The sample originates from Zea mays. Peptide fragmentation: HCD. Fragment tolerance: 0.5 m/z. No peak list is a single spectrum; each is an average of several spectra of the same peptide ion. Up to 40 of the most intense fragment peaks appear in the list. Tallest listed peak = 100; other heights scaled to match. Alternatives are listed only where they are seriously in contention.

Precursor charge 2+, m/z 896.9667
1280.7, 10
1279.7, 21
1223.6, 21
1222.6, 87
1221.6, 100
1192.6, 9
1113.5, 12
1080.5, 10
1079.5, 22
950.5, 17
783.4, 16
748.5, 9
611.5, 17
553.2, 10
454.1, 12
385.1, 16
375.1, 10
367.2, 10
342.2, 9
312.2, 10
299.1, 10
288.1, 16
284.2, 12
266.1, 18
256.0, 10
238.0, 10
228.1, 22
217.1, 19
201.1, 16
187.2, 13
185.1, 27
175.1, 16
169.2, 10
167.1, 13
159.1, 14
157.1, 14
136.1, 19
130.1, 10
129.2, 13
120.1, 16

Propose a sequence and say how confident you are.
LNASQSLEMAFIIAER, high, 99%

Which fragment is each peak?
imm. F = 120.1, y1-H2O = 157.1, y1 = 175.1, b2 = 228.1, b3 = 299.1, y3 = 375.1, y6 = 748.5, y14^2 = 783.4, y8 = 950.5, y9 = 1079.5, y9 13C = 1080.5, y10 or b11 = 1192.6, y11 = 1279.7, y11 13C = 1280.7

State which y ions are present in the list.
y1, y3, y6, y8, y9, y11 and y14.